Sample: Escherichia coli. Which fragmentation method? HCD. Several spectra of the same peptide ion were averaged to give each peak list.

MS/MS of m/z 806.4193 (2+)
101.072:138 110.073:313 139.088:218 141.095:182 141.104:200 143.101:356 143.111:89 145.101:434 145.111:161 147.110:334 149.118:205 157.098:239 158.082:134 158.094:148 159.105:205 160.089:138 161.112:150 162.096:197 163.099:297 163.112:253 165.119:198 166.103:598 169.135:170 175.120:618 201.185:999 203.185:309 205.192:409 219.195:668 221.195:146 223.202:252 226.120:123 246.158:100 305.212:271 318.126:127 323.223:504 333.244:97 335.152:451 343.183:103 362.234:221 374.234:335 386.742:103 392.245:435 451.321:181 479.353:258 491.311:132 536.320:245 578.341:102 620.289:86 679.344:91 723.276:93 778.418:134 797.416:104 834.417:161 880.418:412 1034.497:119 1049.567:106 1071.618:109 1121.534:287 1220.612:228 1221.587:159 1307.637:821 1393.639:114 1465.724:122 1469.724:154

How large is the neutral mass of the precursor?
It comes to 1610.824 Da, via (m/z − 1.00728) × 2.

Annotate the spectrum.
158.094: y1-NH3; 175.120: y1; 305.212: intact tag; 318.126: y2-NH3; 335.152: y2; 392.245: b1; 491.311: b2; 578.341: b3; 620.289: y5; 778.418: b5; 797.416: parent-H2O^2+; 834.417: y7; 1034.497: y9; 1049.567: b8; 1121.534: y10; 1220.612: y11

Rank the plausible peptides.
(+304.21)-SVSAETIGVEC(+57.02)R
Confidence: 0.99

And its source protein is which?
Histidinol-phosphate aminotransferase (hisC, P06986), residues 114 to 125.